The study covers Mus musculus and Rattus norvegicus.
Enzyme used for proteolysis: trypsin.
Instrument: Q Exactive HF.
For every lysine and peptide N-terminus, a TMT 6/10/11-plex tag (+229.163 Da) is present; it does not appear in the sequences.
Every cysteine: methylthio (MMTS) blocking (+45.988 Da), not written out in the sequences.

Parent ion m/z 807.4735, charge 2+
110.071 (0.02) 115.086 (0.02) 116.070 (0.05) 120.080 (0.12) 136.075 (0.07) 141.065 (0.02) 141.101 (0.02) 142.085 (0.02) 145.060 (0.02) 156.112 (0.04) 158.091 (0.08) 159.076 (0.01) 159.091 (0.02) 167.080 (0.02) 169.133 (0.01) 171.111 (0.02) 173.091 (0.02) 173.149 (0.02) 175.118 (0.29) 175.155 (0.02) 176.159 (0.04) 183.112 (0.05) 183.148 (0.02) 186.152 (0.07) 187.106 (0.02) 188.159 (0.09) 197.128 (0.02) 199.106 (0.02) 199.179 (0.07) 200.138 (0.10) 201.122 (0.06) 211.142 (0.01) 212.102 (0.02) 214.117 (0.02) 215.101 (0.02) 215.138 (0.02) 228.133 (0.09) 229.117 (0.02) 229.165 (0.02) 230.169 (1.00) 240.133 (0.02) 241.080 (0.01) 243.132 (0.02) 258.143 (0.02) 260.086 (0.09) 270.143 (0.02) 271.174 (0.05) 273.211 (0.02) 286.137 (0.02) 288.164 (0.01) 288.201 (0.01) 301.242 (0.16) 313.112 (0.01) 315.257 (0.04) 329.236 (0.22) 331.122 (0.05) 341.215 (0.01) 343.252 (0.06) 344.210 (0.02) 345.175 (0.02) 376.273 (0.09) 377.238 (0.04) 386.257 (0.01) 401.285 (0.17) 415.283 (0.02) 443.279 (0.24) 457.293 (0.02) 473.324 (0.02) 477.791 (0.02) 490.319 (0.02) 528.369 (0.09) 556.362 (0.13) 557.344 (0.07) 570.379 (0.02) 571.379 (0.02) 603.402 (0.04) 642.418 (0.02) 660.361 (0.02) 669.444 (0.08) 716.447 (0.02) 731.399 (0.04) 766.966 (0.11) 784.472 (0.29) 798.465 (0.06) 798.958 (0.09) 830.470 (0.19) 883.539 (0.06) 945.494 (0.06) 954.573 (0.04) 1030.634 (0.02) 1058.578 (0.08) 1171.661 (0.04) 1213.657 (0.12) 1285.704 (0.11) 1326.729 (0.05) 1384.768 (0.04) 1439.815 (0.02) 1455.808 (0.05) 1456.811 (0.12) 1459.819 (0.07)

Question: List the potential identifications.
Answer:
1. VNILDVASGDLIR	high, 99%

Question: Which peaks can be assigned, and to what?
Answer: internal-AS-H2O (141.065), internal-SG (145.060), y1-NH3 (158.091), internal-AS (159.076), internal-VA (171.111), y1 (175.118), internal-DV-CO (187.106), internal-NI-CO (200.138), internal-LD-CO (201.122), internal-DV (215.101), internal-NI (228.133), internal-LD (229.117), tag ion (230.169), internal-VAS-H2O (240.133), internal-VAS (258.143), internal-SGD (260.086), y2-NH3 (271.174), internal-DVA (286.137), y2 (288.201), a1 (301.242), b1 (329.236), internal-ASGD (331.122), internal-NIL (341.215), y3 (401.285), a2 (415.283), b2 (443.279), a3 (528.369), b3 (556.362), y6 (660.361), b4 (669.444), y7 (731.399), b5 (784.472), prec-H2O^2+ (798.465), prec-NH3^2+ (798.958), y8 (830.470), b6 (883.539), y9 (945.494), b7 (954.573), y10 (1058.578), y11 (1171.661), b10 (1213.657), y12 (1285.704), b11 (1326.729), b12 (1439.815)

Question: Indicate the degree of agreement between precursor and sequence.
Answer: The m/z should be 807.4748 in theory, so the error is -1.6 ppm.

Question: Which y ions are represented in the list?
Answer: y1, y2, y3, y6, y7, y8, y9, y10, y11 and y12.